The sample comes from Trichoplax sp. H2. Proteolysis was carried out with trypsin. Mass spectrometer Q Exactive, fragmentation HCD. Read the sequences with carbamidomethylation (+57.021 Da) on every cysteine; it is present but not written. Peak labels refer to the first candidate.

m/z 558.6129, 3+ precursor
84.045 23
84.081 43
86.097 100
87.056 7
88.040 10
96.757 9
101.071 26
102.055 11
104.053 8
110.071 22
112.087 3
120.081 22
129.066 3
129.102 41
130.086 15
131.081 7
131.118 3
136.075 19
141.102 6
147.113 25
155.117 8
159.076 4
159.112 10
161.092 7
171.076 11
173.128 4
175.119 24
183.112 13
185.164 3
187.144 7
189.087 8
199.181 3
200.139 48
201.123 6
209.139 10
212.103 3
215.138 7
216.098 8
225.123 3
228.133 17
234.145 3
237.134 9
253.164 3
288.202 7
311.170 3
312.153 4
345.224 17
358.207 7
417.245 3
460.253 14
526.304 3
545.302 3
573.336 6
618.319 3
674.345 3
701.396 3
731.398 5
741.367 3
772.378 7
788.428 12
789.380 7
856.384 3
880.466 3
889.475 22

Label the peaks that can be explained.
175.119 -> y1 +R; 288.202 -> y2 +L; 417.245 -> y3 +E; 545.302 -> y4 +Q; 674.345 -> y5 +E; 789.380 -> y6 +D; 526.304 -> b4; 772.378 -> b6 +MD; 253.164 -> b2-NH3; 741.367 -> b12-H2O²⁺; 84.045 -> immonium E-H2O; 86.097 -> immonium L/I; 88.040 -> immonium D; 101.071 -> immonium Q; 102.055 -> immonium E; 104.053 -> immonium M; 112.087 -> immonium R-NH3

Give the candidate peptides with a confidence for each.
1. LRQQMDLDEQELR (secure)

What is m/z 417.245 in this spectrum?
That's y3 at m/z 417.245, in other words the last 3 residues (ELR), charge 1+.

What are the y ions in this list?
y1, y2, y3, y4, y5 and y6.